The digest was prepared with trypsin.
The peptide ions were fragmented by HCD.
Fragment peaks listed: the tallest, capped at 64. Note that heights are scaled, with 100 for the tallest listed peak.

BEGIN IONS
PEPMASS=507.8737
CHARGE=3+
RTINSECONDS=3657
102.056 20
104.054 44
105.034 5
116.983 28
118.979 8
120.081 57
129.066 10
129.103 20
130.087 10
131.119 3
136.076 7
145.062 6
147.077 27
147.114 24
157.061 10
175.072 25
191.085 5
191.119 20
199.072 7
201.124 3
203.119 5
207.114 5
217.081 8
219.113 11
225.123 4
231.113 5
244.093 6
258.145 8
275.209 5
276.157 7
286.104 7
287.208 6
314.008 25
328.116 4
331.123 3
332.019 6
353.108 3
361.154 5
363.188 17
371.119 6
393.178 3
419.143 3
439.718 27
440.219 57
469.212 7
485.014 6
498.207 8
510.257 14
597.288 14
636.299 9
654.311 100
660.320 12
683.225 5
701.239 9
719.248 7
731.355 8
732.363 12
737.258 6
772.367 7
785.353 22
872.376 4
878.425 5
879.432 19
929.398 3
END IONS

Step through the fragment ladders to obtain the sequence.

The precursor ion (m/z 507.8737, charge 3+) has a neutral mass of 1520.599 Da.

y series, read from the C-terminus, beginning at water plus a proton (19.018):
y1 147.114: +128.096 = K
y2 276.157: +129.043 = E
y3 363.188: +87.031 = S
y4 510.257: +147.069 = F
y5 597.288: +87.031 = S
y6 654.311: +57.023 = G
y7 785.353: +131.042 = M
y8 872.376: +87.023 = S
y9 929.398: +57.022 = G
Final y -> MH+: 592.21 = an unassigned stretch

b ions in order from the N-terminus, measured from a proton (1.007):
b2 175.072: +174.065 = maybe S + S
b? 737.258: +562.186 = an unassigned stretch

Between the cleavages of b 175.072 and y 929.398, by the precursor mass: 418.14 = an unassigned stretch

From these steps alone: [gap 174.065][gap 418.14]GSMGSFSEK.

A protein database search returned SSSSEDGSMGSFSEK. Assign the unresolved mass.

The gap of 174.065 is SS, calculated 174.064.
The gap of 418.14 is SSED, calculated 418.134.
Peptide mass: 1520.594 Da (calculated).

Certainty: firm
Annotated peaks:
- 654.311: y6
- 120.081: Imm-F
- 104.054: Imm-M
- 147.077: a2
- 175.072: b2
- 147.114: y1
- 785.353: y7
- 102.056: Imm-E
- 129.103: y1-H2O
- 363.188: y3
- 510.257: y4
- 597.288: y5
- 157.061: b2-H2O
- 130.087: y1-NH3
- 636.299: y6-H2O
- 258.145: y2-H2O
- 217.081: SE internal
- 276.157: y2
- 199.072: SE-H2O internal
- 719.248: b8-H2O
- 737.258: b8
- 145.062: GS internal
- 244.093: b3-H2O
- 872.376: y8
- 331.123: b4-H2O
- 393.178: y7^2
- 929.398: y9
- 419.143: SSED internal